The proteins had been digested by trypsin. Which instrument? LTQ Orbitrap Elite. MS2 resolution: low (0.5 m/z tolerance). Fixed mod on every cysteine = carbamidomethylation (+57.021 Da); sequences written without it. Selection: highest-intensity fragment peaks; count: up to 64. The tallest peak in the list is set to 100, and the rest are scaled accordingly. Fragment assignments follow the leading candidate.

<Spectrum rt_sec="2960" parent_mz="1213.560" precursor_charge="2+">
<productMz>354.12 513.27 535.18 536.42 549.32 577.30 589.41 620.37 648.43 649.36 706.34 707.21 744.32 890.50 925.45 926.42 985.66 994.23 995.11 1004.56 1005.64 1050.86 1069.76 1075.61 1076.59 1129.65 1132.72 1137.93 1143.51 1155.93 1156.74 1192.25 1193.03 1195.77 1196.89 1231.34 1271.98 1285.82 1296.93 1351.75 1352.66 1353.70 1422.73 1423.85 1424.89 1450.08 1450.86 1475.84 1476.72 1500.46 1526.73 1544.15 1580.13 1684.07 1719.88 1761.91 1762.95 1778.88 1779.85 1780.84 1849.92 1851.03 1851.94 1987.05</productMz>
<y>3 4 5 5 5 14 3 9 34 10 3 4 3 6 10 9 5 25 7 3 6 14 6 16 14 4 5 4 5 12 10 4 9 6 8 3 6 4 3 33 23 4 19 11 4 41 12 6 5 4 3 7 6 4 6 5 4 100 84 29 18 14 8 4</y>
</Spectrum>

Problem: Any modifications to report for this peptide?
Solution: No, there is none to report.

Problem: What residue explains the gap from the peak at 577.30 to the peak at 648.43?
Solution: Observed difference: 71.13. Matching residue: alanine (A). Residue mass: 71.04.

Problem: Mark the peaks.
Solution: a(4) = 549.32, b(4) = 577.30, y(5) = 620.37, b(5) = 648.43, b(5)+i = 649.36, y(8) = 925.45, y(18)(2+) = 994.23, b(8) = 1004.56, y(19)(2+) = 1050.86, b(9) = 1075.61, b(11) = 1285.82, y(12) = 1351.75, y(12)+i = 1352.66, y(13) = 1422.73, y(13)+i = 1423.85, b(15) = 1719.88, y(16)-17 = 1761.91, y(16)-17+i = 1762.95, y(16) = 1778.88, y(16)+i = 1779.85, y(17) = 1849.92, y(17)+i = 1851.03, y(18) = 1987.05

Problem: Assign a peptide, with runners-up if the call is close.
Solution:
1) YYIHAPCVAPLSEFASNSDER, probability 99%